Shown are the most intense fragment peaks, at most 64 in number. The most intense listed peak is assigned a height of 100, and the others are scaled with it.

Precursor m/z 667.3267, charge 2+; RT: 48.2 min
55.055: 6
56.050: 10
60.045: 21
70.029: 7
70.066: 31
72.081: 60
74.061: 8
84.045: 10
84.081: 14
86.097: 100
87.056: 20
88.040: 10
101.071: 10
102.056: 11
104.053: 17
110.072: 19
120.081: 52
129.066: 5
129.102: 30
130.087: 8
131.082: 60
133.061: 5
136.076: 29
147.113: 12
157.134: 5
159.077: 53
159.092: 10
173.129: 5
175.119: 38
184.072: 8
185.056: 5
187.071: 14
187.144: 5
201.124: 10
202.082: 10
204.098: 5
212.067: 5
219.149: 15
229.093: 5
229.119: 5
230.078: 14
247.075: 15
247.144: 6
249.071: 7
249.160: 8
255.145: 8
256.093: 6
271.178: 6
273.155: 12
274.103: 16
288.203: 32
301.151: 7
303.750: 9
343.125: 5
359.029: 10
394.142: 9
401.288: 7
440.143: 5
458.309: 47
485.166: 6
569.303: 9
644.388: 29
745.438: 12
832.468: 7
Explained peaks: a1 at 60.045 | immonium T at 74.061 | immonium L/I at 86.097 | immonium N at 87.056 | immonium D at 88.040 | a2 at 131.082 | b2 at 159.077 | immonium W at 159.092 | y1 at 175.119 | NS-H2O internal at 184.072 | AD internal at 187.071 | NS internal at 202.082 | NN internal at 229.093 | DN internal at 230.078 | b3-H2O at 256.093 | y2-NH3 at 271.178 | b3 at 274.103 | y2 at 288.203 | y3 at 401.288 | y4 at 458.309 | b5-NH3 at 485.166 | y5 at 644.388 | y6 at 745.438 | y7 at 832.468
Possible peptides:
- SADNNSTWGILR - very strong
Formula: C56H88N18O20
Calculated monoisotopic mass: 1332.6422 Da
Precursor error: -2.5 ppm
Share of listed intensity explained: 52%
Cleavages seen: 9 of 11
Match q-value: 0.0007
Organism: Fructobacillus tropaeoli
Observed mass: 1332.639 Da
Cleavage: one end was not made by the enzyme
Stretches of unproven order: S1-A2

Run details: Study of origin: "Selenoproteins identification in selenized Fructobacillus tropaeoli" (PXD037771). Source organism: Fructobacillus tropaeoli. The protease here was trypsin. MS/MS on Q Exactive HF, fragmentation by HCD.